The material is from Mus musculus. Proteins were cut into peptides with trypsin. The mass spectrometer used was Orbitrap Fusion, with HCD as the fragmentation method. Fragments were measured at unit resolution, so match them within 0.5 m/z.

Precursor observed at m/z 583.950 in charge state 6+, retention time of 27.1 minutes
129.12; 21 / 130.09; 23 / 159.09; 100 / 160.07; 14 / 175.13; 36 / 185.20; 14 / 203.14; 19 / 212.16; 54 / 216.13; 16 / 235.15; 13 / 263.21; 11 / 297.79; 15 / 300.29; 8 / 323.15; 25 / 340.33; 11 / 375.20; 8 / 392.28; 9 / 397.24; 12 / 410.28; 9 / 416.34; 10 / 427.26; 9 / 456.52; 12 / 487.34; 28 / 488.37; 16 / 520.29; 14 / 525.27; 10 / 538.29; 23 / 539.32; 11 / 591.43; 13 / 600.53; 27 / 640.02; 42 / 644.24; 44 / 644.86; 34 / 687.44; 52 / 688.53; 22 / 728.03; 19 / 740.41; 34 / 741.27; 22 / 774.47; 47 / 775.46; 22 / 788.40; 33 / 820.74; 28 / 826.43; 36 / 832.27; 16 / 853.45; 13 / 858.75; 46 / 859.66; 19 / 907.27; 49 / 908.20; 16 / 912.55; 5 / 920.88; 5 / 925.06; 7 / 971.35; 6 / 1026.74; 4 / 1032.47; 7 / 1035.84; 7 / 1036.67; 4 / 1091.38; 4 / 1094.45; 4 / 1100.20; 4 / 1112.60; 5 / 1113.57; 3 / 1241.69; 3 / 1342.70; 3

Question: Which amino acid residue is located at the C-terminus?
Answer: Arginine (R).

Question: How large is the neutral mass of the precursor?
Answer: It is 3497.656 Da, since (m/z − 1.00728) × 6 gives that value.

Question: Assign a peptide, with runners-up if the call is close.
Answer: MAPPQSQWPNYEEKPHVHTESNHSSIAIQR
Confidence: very high

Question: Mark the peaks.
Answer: [(159.09, "immonium W"), (175.13, "y_1"), (185.20, "b_2-H2O"), (203.14, "b_2"), (263.21, "b_5^2"), (300.29, "b_3"), (397.24, "b_4"), (416.34, "y_3"), (456.52, "y_8^2"), (487.34, "y_4"), (525.27, "b_5"), (600.53, "y_5"), (687.44, "y_6"), (688.53, "y_6 13C"), (740.41, "b_7"), (774.47, "y_7"), (775.46, "y_7 13C"), (788.40, "y_20^3"), (826.43, "y_21^3"), (858.75, "y_15^2 or y_22^3"), (907.27, "y_16^2"), (920.88, "y_23^3"), (971.35, "y_17^2"), (1026.74, "y_18-H2O^2"), (1035.84, "y_18^2"), (1100.20, "y_19^2"), (1112.60, "y_10"), (1113.57, "y_10 13C"), (1241.69, "y_11"), (1342.70, "y_12")]

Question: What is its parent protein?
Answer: Afadin (Afdn, Q9QZQ1), residues 1242 to 1271.

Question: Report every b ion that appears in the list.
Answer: b2, b3, b4, b5 and b7.

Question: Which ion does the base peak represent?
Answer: The ion immonium W accounts for m/z 159.09: the immonium ion of tryptophan.